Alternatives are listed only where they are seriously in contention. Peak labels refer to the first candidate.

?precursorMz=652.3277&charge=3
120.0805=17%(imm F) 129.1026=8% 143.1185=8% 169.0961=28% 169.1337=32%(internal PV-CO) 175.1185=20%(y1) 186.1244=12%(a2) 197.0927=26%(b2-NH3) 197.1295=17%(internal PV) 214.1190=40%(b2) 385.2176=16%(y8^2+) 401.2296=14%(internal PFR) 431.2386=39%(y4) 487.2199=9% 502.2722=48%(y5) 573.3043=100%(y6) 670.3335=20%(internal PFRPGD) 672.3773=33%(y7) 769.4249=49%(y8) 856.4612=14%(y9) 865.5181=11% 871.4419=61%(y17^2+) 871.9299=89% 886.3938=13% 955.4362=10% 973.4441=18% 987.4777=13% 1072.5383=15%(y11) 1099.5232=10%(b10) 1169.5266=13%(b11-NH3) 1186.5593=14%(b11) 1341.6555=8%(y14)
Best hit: VNPFRPGDSESPVAAGAQR (99%)
Mods: none; Formula: C83H131N27O28; Calculated monoisotopic mass: 1953.9657 Da; Precursor error: -2.3 ppm; Explained intensity: 75%; Backbone bonds with an ion: 10 of 18; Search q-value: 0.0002; Source protein: Zyxin (Zyx, D4A7U1); Position in protein: 139-157; Protein's organism: Rattus norvegicus; Measured neutral mass: 1953.961 Da; Order not shown by the fragments: V1-N2, P3-R5, P6-D8, S9-E10, G16-Q18

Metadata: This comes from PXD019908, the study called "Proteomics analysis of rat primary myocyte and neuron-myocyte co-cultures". The sample material stems from Rattus norvegicus. The study asks how sympathetic neurons affect cardiomyocyte network dynamics and conduction, using neonatal rat cardiomyocyte monocultures and sympathetic stellate neuron–cardiomyocyte co-cultures. Label-free proteomics compared co-cultures with myocyte monocultures. Only the co-culture runs are in this set. Protease for the digest: trypsin. Acquired on Q Exactive.